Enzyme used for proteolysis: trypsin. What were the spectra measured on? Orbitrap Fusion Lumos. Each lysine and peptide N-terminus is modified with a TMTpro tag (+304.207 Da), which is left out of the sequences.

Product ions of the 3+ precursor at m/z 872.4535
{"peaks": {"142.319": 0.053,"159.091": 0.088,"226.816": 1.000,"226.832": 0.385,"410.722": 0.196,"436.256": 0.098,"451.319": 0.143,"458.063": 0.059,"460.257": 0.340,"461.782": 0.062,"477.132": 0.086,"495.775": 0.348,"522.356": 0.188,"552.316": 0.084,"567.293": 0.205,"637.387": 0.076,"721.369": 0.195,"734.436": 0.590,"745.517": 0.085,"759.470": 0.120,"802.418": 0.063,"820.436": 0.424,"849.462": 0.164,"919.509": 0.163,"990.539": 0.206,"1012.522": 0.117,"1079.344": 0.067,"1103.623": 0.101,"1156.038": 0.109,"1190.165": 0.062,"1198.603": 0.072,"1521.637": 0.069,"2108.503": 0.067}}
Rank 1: MMPGVVALGEGAWYDPDAK (99%)
Modified residues: only the fixed ones
Molecular formula: C106[13C]14H185N23[15N]4O33S2
Calculated monoisotopic mass: 2614.3421 Da
Precursor error: -1.3 ppm
Intensity explained: 48%
Backbone bonds with an ion: 14 of 18
Observed mass: 2614.339 Da
Residues whose order the peaks leave open: P3-G4, G9-A12
Explained peaks: {"734.44": "y_4", "820.44": "b_5", "990.54": "b_7", "567.29": "b_2", "721.37": "b_4", "522.36": "y_2", "849.46": "y_5", "919.51": "b_6", "451.32": "y_1", "1012.52": "y_6", "1103.62": "b_8", "436.26": "b_1", "159.09": "immonium W", "637.39": "y_3", "1198.60": "y_7", "802.42": "b_5-H2O"}